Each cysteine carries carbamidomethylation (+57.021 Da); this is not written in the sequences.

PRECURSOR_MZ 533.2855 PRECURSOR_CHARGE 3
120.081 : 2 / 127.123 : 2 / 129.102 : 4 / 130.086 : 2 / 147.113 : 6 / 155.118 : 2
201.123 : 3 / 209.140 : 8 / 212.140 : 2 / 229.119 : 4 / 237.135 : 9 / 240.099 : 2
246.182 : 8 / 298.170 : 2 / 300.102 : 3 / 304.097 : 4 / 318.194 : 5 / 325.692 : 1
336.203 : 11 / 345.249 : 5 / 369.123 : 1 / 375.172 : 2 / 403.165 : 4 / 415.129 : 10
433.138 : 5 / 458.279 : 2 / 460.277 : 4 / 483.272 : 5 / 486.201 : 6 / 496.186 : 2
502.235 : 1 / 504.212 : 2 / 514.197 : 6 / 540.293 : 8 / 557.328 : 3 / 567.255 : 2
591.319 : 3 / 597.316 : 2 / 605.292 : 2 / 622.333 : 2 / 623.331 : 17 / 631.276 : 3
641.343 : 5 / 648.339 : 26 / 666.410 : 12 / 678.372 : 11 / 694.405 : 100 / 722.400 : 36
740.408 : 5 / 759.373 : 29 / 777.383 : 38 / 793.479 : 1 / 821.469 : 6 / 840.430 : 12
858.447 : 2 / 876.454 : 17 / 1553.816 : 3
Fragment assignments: y1 +K 147.113; y2 +V 246.182; y3 +V 345.249; y4 +D 460.277; y5 +M 591.319; y6 +G 648.339; y7 +E 777.383; y8 +V 876.454; b2 +HV 237.135; b3 +V 336.203; b4 +F 483.272; b5 +G 540.293; b6 +T(-h2o) 623.331; b7 +V 722.400; b8 +V 821.469; y1-H2O 129.102; y1-NH3 130.086; y7-H2O 759.373; y8-H2O 858.447; b3-H2O 318.194; a2 209.140; a7 694.405; a8 793.479; int. VE-CO 201.123; int. VE 229.119; int. GMD 304.097; int. GMDV 403.165; int. EGMD 433.138; imm F 120.081
Top hit: HVVFGT(-h2o)VVEGMDVVK
Certainty: speculative
Alternatives: HVVFGTVVE(-h2o)GMDVVK (speculative)
The peaks do not settle the modification site.

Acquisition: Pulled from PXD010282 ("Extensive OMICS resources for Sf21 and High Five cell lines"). The study's record names Spodoptera frugiperda and Trichoplusia ni. Conditions of this sample: strain: High Five; material: cells; extract: tryptic peptides, high pH reversed-phase prefractionated; method: MaxQuant Andromeda peak list, HCD FTMS. Enzyme used for proteolysis: trypsin. Where isotope peaks gave a fragment's charge, it was converted to its singly charged m/z.